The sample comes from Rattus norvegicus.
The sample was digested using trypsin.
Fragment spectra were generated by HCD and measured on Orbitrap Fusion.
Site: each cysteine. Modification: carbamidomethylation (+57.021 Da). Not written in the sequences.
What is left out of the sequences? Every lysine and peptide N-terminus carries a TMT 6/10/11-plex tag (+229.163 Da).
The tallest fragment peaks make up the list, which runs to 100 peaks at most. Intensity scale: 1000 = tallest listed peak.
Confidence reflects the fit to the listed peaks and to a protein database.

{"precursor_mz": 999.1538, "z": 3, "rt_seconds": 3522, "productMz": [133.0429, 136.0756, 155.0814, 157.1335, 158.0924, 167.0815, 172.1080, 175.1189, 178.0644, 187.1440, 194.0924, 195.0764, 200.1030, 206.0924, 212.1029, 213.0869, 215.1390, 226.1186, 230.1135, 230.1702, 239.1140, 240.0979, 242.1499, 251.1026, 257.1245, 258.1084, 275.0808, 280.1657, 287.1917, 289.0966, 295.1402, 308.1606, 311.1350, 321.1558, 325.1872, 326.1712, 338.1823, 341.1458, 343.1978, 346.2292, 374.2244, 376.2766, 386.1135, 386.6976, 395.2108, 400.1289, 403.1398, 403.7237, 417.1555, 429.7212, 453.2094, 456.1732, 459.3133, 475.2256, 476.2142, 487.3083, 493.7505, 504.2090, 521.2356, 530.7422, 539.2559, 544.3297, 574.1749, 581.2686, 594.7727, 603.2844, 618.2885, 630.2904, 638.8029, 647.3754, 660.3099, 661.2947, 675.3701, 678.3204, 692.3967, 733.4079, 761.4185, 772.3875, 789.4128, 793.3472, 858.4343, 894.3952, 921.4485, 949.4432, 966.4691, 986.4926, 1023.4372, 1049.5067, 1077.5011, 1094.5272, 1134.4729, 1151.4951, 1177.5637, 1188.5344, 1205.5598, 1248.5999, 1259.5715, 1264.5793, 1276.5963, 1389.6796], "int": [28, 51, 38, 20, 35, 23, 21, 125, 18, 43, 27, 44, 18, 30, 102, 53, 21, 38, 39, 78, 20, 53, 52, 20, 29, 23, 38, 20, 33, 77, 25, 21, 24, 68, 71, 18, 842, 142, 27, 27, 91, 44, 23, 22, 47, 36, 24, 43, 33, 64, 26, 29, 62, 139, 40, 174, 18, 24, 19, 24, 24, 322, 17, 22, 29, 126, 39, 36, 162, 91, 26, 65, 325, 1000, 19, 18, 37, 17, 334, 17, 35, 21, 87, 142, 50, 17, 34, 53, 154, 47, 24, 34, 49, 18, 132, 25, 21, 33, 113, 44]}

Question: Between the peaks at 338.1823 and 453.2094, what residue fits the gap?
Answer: With a residue mass of 115.0269, aspartate (D) matches the gap of 115.0271.

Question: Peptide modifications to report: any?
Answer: None.

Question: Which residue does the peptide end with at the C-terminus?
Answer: R = arginine.

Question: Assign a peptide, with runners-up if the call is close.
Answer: {"GSLGMNCQQALQTLIQETDPGADYR": 0.99}

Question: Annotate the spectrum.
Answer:
678.3204 → y6
338.1823 → y2
789.4128 → b6
675.3701 → b5
544.3297 → b4
487.3083 → b3
1077.5011 → b8
341.1458 → internal-DPGA
949.4432 → b7
1205.5598 → b9
175.1189 → y1
1276.5963 → b10
212.1029 → internal-QT-H2O
374.2244 → b2
647.3754 → a5
921.4485 → a7
230.1702 → intact tag
289.0966 → internal-CQ
325.1872 → internal-LQT-H2O
321.1558 → y2-NH3
661.2947 → y6-NH3
459.3133 → a3
240.0979 → internal-QE-H2O
1049.5067 → a8
213.0869 → internal-DP
242.1499 → internal-LQ
136.0756 → imm Y
1177.5637 → a9
1389.6796 → b11
187.1440 → internal-TL-CO
230.1135 → internal-QT
226.1186 → internal-PGA
275.0808 → internal-NC
155.0814 → internal-PG
761.4185 → a6
158.0924 → y1-NH3
1151.4951 → y10
1023.4372 → y9
287.1917 → b1
1264.5793 → y11
417.1555 → internal-CQQ
257.1245 → internal-QQ
133.0429 → imm C(cam)
346.2292 → a2
343.1978 → internal-LQT
453.2094 → y3
660.3099 → y6-H2O
1248.5999 → a10
504.2090 → internal-PGADY
403.1398 → internal-NCQ
1134.4729 → y10-NH3
258.1084 → internal-QE
581.2686 → y5
1259.5715 → b10-NH3
894.3952 → y8
215.1390 → internal-TL
172.1080 → internal-QA-CO
200.1030 → internal-QA
1188.5344 → b9-NH3
793.3472 → y7
772.3875 → b6-NH3

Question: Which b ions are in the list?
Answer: b1, b2, b3, b4, b5, b6, b7, b8, b9, b10 and b11.

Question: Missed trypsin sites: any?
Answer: None.